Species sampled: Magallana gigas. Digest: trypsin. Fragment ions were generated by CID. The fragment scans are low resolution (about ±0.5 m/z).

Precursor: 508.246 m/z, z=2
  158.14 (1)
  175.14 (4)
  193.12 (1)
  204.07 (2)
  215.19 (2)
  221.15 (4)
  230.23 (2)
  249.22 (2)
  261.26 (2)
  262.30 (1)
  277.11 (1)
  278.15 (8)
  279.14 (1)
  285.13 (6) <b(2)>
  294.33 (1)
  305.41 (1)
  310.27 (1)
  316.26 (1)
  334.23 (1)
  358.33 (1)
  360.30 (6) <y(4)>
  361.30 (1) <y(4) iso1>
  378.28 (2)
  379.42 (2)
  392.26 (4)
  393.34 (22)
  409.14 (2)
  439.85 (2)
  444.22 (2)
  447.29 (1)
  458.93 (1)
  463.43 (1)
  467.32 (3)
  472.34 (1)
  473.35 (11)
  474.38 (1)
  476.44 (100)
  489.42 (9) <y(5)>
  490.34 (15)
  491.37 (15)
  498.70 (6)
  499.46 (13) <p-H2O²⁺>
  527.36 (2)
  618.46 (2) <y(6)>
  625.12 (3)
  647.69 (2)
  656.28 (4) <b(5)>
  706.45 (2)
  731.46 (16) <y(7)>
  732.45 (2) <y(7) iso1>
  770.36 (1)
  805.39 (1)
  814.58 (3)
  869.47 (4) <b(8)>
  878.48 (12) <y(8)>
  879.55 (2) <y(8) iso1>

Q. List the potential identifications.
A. HM(+15.99)LEEGGVK (very strong)